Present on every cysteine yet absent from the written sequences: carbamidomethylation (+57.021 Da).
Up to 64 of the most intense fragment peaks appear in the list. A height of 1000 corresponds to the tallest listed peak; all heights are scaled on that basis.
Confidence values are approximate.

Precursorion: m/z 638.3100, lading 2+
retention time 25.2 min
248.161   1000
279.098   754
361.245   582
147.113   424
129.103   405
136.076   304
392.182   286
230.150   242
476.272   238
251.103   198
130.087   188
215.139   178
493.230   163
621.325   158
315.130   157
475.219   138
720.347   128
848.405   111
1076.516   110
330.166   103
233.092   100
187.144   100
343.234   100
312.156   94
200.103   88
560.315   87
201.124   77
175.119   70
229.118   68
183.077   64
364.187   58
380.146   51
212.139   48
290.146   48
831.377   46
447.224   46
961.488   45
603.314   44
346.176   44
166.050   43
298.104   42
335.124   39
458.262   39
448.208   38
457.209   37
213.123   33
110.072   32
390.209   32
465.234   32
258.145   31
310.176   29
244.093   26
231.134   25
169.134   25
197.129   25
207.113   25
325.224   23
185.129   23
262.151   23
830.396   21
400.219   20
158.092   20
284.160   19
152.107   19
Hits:
1) AQDIQCGLQSR	0.90
Modified residues: only the fixed ones | Elemental formula: C50H86N18O19S | Calculated mass: 1274.6037 Da | Mass error: +1.3 ppm | Backbone bonds with an ion: 8 of 10 | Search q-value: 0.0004 | Organism: Mus musculus
Matched peaks:
- 158.092: y1-NH3
- 175.119: y1
- 183.077: b2-NH3
- 200.103: b2
- 262.151: y2
- 298.104: b3-NH3
- 315.130: b3
- 390.209: y3
- 560.315: y5
- 720.347: y6
- 830.396: y7-H2O
- 831.377: y7-NH3
- 848.405: y7
- 961.488: y8
- 1076.516: y9

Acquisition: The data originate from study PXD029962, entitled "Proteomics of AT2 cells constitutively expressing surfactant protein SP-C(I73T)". The specimen is from Mus musculus. Sample conditions: strain: C57BL/6J; material: isolated lung alveolar type 2 cells; genotype: wild type (WT/CreERT). The enzyme used for digestion was trypsin. Mass spectrometer: Q Exactive HF. Fragmentation method: HCD.